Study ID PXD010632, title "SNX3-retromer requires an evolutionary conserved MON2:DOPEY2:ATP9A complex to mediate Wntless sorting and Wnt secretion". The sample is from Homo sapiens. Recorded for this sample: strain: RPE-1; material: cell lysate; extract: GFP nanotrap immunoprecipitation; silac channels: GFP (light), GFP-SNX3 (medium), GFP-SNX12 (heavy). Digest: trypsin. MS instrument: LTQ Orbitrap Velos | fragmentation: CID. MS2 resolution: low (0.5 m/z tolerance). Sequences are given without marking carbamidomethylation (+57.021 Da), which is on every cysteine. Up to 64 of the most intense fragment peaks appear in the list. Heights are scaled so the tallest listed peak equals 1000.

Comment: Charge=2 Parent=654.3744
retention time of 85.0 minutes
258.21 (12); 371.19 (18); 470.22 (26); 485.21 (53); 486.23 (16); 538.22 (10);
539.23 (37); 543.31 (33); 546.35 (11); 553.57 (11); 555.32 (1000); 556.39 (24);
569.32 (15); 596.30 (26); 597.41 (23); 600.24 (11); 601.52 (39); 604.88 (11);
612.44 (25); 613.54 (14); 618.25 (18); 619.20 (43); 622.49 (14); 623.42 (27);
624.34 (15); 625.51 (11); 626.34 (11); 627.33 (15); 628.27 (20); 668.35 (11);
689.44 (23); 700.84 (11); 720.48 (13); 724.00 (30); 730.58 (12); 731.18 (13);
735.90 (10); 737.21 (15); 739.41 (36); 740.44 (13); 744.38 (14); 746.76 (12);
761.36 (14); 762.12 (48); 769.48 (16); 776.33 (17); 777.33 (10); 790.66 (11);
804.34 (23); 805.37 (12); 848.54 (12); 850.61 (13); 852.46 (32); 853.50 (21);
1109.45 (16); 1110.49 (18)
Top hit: VVPCLVTPVTGR[Label:13C(6)15N(4)] (0.99)
Formula: C51[13C]6H100N12[15N]4O16S; Calculated monoisotopic mass: 1306.7307 Da; Precursor mass error: +2.7 ppm; Backbone bonds with an ion: 4 of 11; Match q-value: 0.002; Protein's organism: Homo sapiens; Measured neutral mass: 1306.734 Da
Fragment ions: 539.23 y5 | 739.41 y7 +VT | 852.46 y8 +L | 555.32 y10++ +PC | 623.42 y6-NH3 | 740.44 y7 13C | 853.50 y8 13C